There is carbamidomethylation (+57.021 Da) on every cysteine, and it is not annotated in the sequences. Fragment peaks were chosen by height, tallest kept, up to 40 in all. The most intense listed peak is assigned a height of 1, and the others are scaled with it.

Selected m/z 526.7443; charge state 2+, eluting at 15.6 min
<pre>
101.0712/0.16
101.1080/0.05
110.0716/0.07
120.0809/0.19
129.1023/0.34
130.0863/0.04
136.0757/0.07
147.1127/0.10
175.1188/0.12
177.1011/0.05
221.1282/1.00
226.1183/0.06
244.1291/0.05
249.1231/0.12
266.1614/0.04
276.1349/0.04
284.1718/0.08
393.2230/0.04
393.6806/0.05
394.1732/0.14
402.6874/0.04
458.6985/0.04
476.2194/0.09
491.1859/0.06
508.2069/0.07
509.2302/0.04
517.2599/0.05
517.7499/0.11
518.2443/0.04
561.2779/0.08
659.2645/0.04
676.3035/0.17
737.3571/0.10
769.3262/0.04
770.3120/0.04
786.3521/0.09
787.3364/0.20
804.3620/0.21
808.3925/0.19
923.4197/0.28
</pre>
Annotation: y1+ +K at 147.1127; y2+ +H at 284.1718; y4+ +YN at 561.2779; y5+ +D at 676.3035; y6+ +Q at 804.3620; y6++ at 402.6874; y7++ +F at 476.2194; b2+ +TF at 249.1231; y1-H2O+ at 129.1023; y1-NH3+ at 130.0863; y2-H2O+ at 266.1614; y6-H2O+ at 786.3521; y6-NH3+ at 787.3364; y6-H2O++ at 393.6806; y6-NH3++ at 394.1732; a2+ at 221.1282; internal FQ at 276.1349; imm Q at 101.0712; imm K at 101.1080; imm H at 110.0716; imm F at 120.0809; imm Y at 136.0757
Putative peptide: TFQDYNHK, 0.99
Modified residues: none
Molecular formula: C47H65N13O15
Calculated monoisotopic mass: 1051.4723 Da
Mass error: +1.7 ppm
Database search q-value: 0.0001
Probably co-isolated: KDAGSAEAFR [z=2] - y1+ at 175.1188; b2+ at 244.1291; y3+ at 393.2230; y7+ at 737.3571; y8+ at 808.3925; y9+ at 923.4197

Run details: The material is from Marchantia polymorpha. Conditions of this sample: run type: fraction series; material: thallus with rhizoids; pooled conditions: Tak-1, Tak-2, Mpfer-1, Mpmri-1; extract: strong cation exchange fractionation; fraction: SCX fraction 7. The digesting enzyme was trypsin. Note that the data were acquired on Q Exactive Plus with HCD fragmentation.